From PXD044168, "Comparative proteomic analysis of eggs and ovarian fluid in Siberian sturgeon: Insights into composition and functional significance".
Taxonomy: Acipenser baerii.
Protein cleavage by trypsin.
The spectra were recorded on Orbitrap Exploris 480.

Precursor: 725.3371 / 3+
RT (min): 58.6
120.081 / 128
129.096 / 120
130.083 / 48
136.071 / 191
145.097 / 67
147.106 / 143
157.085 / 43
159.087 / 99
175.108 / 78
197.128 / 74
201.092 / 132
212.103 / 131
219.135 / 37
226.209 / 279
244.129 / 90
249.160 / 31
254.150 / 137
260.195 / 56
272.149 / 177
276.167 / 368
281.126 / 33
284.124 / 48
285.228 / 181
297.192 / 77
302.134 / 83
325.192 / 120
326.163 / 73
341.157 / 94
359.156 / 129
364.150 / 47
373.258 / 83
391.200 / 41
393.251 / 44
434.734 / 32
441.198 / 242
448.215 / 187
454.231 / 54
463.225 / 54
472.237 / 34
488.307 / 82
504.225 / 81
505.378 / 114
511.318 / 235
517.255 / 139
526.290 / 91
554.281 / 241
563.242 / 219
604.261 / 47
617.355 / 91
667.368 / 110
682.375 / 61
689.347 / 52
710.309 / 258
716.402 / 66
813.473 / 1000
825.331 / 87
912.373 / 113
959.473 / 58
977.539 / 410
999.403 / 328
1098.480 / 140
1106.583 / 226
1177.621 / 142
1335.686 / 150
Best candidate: GILGYTEDQVVSSDFN[Deamidated]GDTR
Conf.: probable
Mods: deamidation on N16
Calculated mass: 2172.9811 Da
Precursor mass error: +3.8 ppm
Cleavages seen: 8 of 19
Order not fixed by the main ion series: G1-V10, G17-D18, T19-R20
Ions assigned: y2 = 276.167, y9 = 999.403, y6 = 710.309, y5 = 563.242, y4 = 448.215, y10 = 1098.480, imm F = 120.081, y8 = 912.373, y7 = 825.331